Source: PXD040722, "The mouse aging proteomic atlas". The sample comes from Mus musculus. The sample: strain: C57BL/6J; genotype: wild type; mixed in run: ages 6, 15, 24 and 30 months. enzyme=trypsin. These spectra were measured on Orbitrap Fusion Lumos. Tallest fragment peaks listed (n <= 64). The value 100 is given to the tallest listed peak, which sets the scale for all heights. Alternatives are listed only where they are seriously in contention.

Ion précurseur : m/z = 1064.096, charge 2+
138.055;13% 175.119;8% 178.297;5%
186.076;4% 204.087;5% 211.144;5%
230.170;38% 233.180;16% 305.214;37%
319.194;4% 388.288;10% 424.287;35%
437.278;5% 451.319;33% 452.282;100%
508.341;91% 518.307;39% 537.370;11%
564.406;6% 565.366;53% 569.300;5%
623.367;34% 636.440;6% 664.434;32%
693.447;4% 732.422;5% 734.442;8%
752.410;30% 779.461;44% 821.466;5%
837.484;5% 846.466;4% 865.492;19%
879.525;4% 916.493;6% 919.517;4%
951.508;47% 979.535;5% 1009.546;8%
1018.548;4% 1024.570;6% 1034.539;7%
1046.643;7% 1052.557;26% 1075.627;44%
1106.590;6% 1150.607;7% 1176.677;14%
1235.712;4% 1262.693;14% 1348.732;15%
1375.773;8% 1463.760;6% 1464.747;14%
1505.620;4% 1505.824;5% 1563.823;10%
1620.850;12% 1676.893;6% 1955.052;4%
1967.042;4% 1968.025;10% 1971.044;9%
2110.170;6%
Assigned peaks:
m/z 452.282: b1+
m/z 508.341: y2+
m/z 565.366: b2+
m/z 951.508: b6+
m/z 1075.627: y7+
m/z 779.461: b4+
m/z 305.214: tag ion
m/z 424.287: a1+
m/z 623.367: y3+
m/z 451.319: y1+
m/z 664.434: b3+
m/z 752.410: y4+
m/z 1052.557: b7+
m/z 865.492: y5+
m/z 1348.732: y10+
m/z 1176.677: y8+
m/z 1262.693: b9+
m/z 537.370: a2+
m/z 1375.773: b10+
m/z 1034.539: b7-H2O+
m/z 1463.760: y11+
m/z 636.440: a3+
m/z 211.144: internal PL
Match: [TMTpro]-FIVDGDTPLIEN[Deamidated]GK[TMTpro] - confident
PTMs: a TMTpro tag on the N-terminus, deamidation on N12 and a TMTpro tag on K14; Molecular formula: C84[13C]14H157N17[15N]4O30; Backbone bonds with an ion: 11 of 13; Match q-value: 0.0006; Organism: Mus musculus; Order not shown by the fragments: G5-D6, P8-L9